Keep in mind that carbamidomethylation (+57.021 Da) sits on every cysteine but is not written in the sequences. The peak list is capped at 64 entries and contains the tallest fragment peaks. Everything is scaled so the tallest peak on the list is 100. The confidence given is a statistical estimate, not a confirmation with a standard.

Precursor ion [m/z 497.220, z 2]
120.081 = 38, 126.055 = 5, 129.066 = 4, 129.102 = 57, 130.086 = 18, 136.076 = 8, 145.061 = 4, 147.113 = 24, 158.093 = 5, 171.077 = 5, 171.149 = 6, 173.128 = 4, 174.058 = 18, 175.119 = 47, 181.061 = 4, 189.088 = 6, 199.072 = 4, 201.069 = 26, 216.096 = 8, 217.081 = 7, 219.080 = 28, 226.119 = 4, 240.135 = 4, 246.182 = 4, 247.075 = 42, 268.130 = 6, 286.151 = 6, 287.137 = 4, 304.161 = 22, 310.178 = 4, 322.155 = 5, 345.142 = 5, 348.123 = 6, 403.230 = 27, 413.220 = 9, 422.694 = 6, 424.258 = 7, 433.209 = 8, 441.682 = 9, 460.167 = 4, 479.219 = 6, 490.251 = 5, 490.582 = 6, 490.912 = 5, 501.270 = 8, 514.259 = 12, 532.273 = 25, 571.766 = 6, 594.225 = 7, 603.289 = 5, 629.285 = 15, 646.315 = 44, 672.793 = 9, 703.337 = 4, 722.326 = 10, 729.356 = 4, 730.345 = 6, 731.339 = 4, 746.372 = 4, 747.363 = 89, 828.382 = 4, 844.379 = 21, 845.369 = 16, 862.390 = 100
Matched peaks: 862.390 [y7] | 747.363 [y6] | 175.119 [y1] | 646.315 [y5] | 247.075 [b2] | 219.080 [a2] | 403.230 [y3] | 532.273 [y4] | 304.161 [y2] | 844.379 [y7-H2O] | 845.369 [y7-NH3] | 629.285 [y5-NH3] | 514.259 [y4-H2O] | 216.096 [int TN] | 217.081 [int DT] | 286.151 [y2-H2O] | 348.123 [b3] | 422.694 [y7-H2O++] | 189.088 [int DT-CO] | 158.093 [y1-NH3] | 345.142 [int TNE] | 729.356 [y6-H2O] | 287.137 [y2-NH3] | 199.072 [int DT-H2O] | 460.167 [int DTNE]
Likeliest peptide: MDTNEVQ[Deamidated]R (high)
Molecular formula: C38H64N12O17S
Matched intensity: 60%
Bonds covered: 7 of 7
From protein: EGF-like domain-containing protein (LOC127374539, A0A8C4H5Z3)
Protein positions: 497-504
Taxon: Dicentrarchus labrax
Observed mass: 992.425 Da
Order taken from the database: none

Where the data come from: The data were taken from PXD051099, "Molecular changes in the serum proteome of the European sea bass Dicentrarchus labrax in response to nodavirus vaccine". In terms of species, the sample is from Dicentrarchus labrax. The sample was digested using trypsin. The instrument used was Orbitrap Exploris 480.